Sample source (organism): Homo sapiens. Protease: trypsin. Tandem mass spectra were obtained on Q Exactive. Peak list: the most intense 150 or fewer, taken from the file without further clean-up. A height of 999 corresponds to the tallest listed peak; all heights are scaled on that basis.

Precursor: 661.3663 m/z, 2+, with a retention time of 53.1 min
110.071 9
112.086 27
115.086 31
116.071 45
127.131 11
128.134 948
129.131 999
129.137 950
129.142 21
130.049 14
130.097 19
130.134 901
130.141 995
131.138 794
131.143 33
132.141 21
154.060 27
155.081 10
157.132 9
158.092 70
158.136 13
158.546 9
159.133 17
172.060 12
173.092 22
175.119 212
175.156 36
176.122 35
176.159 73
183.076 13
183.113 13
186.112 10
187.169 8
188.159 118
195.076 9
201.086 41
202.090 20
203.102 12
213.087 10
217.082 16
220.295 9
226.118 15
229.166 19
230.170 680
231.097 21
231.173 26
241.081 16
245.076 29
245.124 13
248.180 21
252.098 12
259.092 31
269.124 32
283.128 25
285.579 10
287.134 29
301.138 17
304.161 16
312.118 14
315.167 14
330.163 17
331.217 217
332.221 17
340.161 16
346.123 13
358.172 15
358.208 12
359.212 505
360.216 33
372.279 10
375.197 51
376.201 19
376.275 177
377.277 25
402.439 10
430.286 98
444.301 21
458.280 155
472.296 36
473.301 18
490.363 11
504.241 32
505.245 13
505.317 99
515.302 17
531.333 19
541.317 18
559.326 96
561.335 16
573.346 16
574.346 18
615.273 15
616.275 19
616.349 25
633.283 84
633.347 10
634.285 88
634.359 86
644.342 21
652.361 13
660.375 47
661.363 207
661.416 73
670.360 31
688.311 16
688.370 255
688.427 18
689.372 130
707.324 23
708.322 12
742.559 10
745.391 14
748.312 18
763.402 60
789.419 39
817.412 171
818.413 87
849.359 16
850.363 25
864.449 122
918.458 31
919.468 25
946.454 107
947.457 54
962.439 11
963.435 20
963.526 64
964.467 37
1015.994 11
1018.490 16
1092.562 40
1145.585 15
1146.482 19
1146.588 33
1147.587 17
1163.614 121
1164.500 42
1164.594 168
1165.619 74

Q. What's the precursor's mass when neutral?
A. In daltons, 1320.718, from (m/z − 1.00728) × 2.

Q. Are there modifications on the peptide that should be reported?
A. Yes, the peptide carries a TMT 6/10/11-plex tag on the N-terminus and a TMT 6/10/11-plex tag on K7.

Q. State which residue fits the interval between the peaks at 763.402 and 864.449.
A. The separation is 101.047, consistent with threonine (T) at residue mass 101.048.

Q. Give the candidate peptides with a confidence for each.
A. (+229.16)-EVTEEEK(+229.16)
Estimated confidence: near certain
Other contenders: none close

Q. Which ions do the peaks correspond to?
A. 127.131 (reporter ion) | 128.134 (reporter ion) | 129.131 (reporter ion) | 129.137 (reporter ion) | 129.142 (reporter ion) | 130.134 (reporter ion) | 130.141 (reporter ion) | 131.138 (reporter ion) | 131.143 (reporter ion) | 132.141 (reporter ion+i) | 203.102 (internal TE-CO) | 213.087 (internal TE-H2O) | 230.170 (intact tag) | 231.097 (internal TE) | 231.173 (intact tag+i) | 241.081 (internal EE-H2O) | 259.092 (internal EE) | 330.163 (internal VTE) | 331.217 (a1) | 332.221 (a1+i) | 359.212 (b1) | 360.216 (b1+i) | 376.275 (y1) | 377.277 (y1+i) | 430.286 (a2) | 458.280 (b2) | 505.317 (y2) | 531.333 (a3) | 541.317 (b3-H2O) | 559.326 (b3) | 616.349 (y3-H2O) | 634.359 (y3) | 652.361 (prec-H2O²⁺) | 660.375 (a4) | 661.363 (prec²⁺) | 670.360 (b4-H2O) | 688.370 (b4) | 689.372 (b4+i) | 745.391 (y4-H2O) | 763.402 (y4) | 789.419 (a5) | 817.412 (b5) | 818.413 (b5+i) | 864.449 (y5) | 918.458 (a6) | 919.468 (a6+i) | 946.454 (b6) | 947.457 (b6+i) | 963.526 (y6)
Likely interfering peptide: (+229.16)-ELTDEEAER (2+, m/z 660.83): 175.119 (y1) | 304.161 (y2) | 375.197 (y3) | 472.296 (b2) | 504.241 (y4) | 573.346 (b3) | 633.283 (y5) | 748.312 (y6) | 849.359 (y7) | 962.439 (y8)